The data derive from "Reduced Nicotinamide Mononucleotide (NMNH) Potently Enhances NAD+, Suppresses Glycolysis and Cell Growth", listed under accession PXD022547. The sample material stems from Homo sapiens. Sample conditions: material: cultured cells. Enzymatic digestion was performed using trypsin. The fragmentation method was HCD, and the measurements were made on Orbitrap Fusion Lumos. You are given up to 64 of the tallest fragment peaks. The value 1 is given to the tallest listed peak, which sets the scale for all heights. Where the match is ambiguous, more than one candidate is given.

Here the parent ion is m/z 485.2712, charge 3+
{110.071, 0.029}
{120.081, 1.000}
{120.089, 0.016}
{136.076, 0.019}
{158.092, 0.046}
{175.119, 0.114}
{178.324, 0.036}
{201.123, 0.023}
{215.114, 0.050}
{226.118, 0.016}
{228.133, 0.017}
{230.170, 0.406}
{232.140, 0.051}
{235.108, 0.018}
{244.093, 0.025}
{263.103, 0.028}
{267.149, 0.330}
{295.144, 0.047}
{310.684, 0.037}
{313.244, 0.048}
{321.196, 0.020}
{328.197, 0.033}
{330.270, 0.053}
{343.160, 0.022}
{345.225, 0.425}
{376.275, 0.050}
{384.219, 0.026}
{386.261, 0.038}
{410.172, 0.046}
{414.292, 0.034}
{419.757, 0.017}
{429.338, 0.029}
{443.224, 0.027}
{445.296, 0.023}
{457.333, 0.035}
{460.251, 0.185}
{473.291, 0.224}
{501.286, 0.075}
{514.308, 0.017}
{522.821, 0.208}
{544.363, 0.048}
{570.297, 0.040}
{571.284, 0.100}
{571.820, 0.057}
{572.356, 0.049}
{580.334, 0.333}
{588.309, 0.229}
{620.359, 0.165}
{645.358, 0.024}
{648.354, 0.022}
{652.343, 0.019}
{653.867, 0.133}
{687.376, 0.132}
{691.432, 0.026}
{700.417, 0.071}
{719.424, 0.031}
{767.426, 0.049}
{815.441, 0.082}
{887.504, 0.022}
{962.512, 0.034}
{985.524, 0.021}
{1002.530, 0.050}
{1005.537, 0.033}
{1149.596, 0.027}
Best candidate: FFDK(+229.16)VQDLGR
Confidence: firm, 99%
Modifications: a TMT 6/10/11-plex tag on K4 | Formula: C64[13C]4H105N16[15N]O18 | Theoretical neutral mass: 1452.7928 Da | Cleavages seen: 9 of 9 | Neutral mass: 1452.792 Da | Order taken from the database: none
Assigned peaks:
y1 +R: 175.119
y2 +G: 232.140
y3 +L: 345.225
y4 +D: 460.251
y5 +Q: 588.309
y6 +V: 687.376
y7(2+) +K(+229.16): 522.821
y8(2+) +D: 580.334
y9(2+) +F: 653.867
b2 +FF: 295.144
b3 +D: 410.172
b4 +K(+229.16): 767.426
b4(2+): 384.219
y1-NH3: 158.092
y2-NH3: 215.114
y3-NH3: 328.197
y4-NH3: 443.224
y5-H2O: 570.297
y5-NH3: 571.284
y7-NH3(2+): 514.308
y8-NH3(2+): 571.820
y9-NH3(2+): 645.358
a2: 267.149
internal VQ: 228.133
internal FD-CO: 235.108
internal QD: 244.093
internal FD: 263.103
internal VQD: 343.160
internal K(+229.16)V-CO: 429.338
internal DK(+229.16)-CO: 445.296
internal K(+229.16)V: 457.333
internal DK(+229.16): 473.291
internal DK(+229.16)V: 572.356
internal FDK(+229.16): 620.359
internal DK(+229.16)VQ: 700.417
internal FDK(+229.16)V: 719.424
imm(F): 120.081
whole tag: 230.170